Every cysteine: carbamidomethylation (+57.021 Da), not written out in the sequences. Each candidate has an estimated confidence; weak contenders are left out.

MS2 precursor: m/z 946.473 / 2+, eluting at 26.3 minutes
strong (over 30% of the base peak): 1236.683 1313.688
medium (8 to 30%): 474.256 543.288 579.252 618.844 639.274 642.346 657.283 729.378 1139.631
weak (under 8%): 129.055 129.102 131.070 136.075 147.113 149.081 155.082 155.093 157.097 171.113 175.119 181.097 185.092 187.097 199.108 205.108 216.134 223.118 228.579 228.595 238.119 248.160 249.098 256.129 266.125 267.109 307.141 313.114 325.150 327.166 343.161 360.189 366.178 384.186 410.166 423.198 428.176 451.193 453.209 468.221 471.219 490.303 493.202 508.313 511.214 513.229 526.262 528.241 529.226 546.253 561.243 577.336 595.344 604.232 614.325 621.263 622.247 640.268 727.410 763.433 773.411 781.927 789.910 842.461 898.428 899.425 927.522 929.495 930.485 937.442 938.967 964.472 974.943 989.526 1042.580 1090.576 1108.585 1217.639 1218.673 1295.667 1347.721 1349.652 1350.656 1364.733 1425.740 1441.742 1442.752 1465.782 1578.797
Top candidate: SPEHQPSAMSLLAPPSSR
Chance of being right: 98%
Molecular formula: C80H130N24O27S | Theoretical neutral mass: 1890.9258 Da | Cleavages seen: 9 of 17 | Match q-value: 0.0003 | Protein match: Citron Rho-interacting kinase (CIT, O14578) | Residues: 1322-1339 | Order not fixed by the main ion series: S1-P2, P6-M9, S10-L11, P14-S17
Interpreted peaks:
157.097: a2
175.119: y1
185.092: b2
423.198: a4
451.193: b4
526.262: y5-NH3
543.288: y5
561.243: b5-H2O
579.252: b5
614.325: y6
727.410: y7
789.910: y15²⁺
927.522: y9
1295.667: y13-H2O
1313.688: y13
1349.652: b13
1350.656: b13 13C
1441.742: y14
1442.752: y14 13C
1578.797: y15

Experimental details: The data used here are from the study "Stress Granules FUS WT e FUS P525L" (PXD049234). organism=Homo sapiens. The sample: material: stress granule immunoprecipitate; genotype: FUS P525L; treatment: anti-GFP pull-down (GFP-G3BP1); stress: sodium arsenite 0.5 mM. Peptides were generated by digestion with trypsin. Instrument and fragmentation method: Orbitrap Exploris 480, HCD.